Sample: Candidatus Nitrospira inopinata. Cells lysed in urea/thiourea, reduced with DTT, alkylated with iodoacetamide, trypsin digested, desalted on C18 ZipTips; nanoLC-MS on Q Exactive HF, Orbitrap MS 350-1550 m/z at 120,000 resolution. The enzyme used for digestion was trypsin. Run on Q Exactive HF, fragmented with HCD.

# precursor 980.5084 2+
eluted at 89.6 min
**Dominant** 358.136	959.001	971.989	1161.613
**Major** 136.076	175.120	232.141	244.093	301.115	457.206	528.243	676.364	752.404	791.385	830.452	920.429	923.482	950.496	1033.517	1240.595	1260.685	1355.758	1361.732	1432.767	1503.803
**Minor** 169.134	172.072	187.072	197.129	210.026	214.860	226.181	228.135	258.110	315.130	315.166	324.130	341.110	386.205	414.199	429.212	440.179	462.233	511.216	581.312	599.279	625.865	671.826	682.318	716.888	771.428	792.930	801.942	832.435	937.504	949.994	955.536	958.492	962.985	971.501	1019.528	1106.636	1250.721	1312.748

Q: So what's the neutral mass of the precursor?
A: From (m/z − 1.00728) × 2 we get 1959.002 Da.

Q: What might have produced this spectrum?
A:
  (+43.01)-AGEGVAATVKLEDTITEGR: 85%
  another sequence or form: 15%

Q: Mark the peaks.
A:
b2: 172.072
y1: 175.120
internal-GE: 187.072
internal-GVA: 228.135
y2: 232.141
internal-GEG: 244.093
b3: 301.115
b4: 358.136
a5: 429.212
b5: 457.206
y4: 462.233
b6: 528.243
y10++: 581.312
b7: 599.279
y6: 676.364
b8-H2O: 682.318
y13++: 716.888
y14++: 752.404
y7: 791.385
y15-H2O++: 792.930
y15++: 801.942
y16++: 830.452
y8: 920.429
y18++: 923.482
precursor-H2O++: 971.501
precursor-NH3++: 971.989
y9: 1033.517
y10: 1161.613
y11: 1260.685
y12: 1361.732
y13: 1432.767
y14: 1503.803

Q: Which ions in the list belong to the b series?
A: b2, b3, b4, b5, b6 and b7.